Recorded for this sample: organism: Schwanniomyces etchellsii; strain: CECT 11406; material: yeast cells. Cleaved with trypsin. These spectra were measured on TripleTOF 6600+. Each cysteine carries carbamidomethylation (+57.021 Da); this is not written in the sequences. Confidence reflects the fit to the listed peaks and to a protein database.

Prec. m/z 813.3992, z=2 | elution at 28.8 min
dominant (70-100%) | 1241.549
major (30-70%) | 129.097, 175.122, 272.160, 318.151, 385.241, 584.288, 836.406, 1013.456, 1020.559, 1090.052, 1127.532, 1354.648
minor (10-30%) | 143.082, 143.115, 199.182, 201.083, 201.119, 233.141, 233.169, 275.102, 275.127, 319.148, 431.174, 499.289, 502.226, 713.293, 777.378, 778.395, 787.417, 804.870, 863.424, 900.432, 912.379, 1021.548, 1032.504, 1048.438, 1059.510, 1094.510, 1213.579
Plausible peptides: {"TGLLNNTNDVDFFR": "90%"}
Mods: none
Elemental formula: C71H108N20O24
Calculated mass: 1624.7845 Da
Error: -0.4 ppm
Bonds covered: 5 of 13
Neutral mass: 1624.784 Da
Order taken from the database: T1-L3, T7-V10, D11-R14
Peak annotations:
m/z 272.160: b3
m/z 385.241: b4
m/z 499.289: b5
m/z 584.288: y4
m/z 804.870: prec-NH3++
m/z 1013.456: y8
m/z 1127.532: y9
m/z 1241.549: y10
m/z 1354.648: y11